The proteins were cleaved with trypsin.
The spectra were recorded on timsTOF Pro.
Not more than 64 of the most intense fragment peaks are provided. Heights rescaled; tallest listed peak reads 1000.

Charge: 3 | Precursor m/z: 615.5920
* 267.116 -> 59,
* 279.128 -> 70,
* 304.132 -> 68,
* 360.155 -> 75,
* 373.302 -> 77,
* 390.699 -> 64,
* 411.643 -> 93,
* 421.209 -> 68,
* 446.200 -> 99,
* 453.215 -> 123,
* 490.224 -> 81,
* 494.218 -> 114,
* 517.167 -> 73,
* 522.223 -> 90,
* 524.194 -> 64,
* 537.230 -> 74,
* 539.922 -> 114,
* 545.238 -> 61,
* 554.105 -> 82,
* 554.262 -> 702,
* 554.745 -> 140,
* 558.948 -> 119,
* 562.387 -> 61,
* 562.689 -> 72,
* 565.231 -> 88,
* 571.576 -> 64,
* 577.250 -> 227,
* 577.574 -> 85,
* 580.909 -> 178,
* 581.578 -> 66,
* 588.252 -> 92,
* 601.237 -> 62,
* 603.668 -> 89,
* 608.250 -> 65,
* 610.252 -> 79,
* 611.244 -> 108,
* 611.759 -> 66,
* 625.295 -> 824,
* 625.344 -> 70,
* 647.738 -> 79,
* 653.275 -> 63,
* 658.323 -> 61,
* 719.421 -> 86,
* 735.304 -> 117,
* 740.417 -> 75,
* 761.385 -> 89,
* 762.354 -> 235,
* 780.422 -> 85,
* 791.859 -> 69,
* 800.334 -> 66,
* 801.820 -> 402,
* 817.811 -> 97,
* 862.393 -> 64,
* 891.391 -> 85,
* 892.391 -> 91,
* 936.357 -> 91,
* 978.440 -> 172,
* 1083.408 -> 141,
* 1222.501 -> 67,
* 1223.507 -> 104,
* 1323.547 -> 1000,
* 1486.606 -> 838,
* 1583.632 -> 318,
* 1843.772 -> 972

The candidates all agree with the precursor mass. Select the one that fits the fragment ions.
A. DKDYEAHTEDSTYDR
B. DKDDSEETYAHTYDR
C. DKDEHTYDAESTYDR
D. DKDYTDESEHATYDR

D, which is DKDYTDESEHATYDR.

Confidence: 99%
Labelled peaks:
ion	m/z
y3	453.22
y4	554.26
y5	625.30
y6	762.35
y7	891.39
y7^2	446.20
y8	978.44
y10	1222.50
y10^2	611.76
y11	1323.55
y12	1486.61
y14^3	577.25
b4	522.22
b9	1083.41
y4-NH3	537.23
y9-H2O^2	545.24
y11-H2O^2	653.28
y12-NH3^2	735.30
y13-H2O	1583.63
b8-H2O	936.36
y7 13C	892.39